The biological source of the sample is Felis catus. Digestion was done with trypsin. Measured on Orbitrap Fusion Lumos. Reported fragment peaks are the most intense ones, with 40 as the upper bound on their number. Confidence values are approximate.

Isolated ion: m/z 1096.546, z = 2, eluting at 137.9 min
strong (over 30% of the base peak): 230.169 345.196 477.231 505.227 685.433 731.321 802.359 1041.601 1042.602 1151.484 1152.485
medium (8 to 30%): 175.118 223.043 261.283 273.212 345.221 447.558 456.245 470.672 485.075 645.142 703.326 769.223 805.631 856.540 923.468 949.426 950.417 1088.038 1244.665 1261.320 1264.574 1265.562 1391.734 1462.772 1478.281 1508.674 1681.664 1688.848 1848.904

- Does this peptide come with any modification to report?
  Yes, the peptide has a TMT 6/10/11-plex tag on the N-terminus and carbamidomethylation on C2.

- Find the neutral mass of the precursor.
  2191.077 Da. Working: subtract the proton mass 1.00728 from the m/z, then multiply by 2.

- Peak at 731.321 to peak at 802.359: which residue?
  A difference of 71.038 is observed; it matches alanine (A), residue mass 71.037.

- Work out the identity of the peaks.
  {"175.118": "y1 +R", "345.221": "y3 +LG", "685.433": "y6 +VQI", "1041.601": "y9 +IQD", "345.196": "b1 +[+229.1629]-D", "505.227": "b2 +C[+57.0215]", "731.321": "b4 +PE", "802.359": "b5 +A", "949.426": "b6 +F", "1151.484": "b8 +SD", "1264.574": "b9 +I", "456.245": "y8-NH3^2+", "477.231": "a2", "703.326": "a4", "1088.038": "prec-NH3^2+", "230.169": "intact tag"}

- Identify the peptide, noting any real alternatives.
  [+229.1629]-DC[+57.0215]PEAFSDIQDVQILGR
ID confidence: 99%
Lower-ranked matches: nothing close

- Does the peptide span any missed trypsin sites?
  No missed sites.

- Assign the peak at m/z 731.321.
  m/z 731.321 is identified as b4, representing the first 4 residues (DCPE), charge 1+.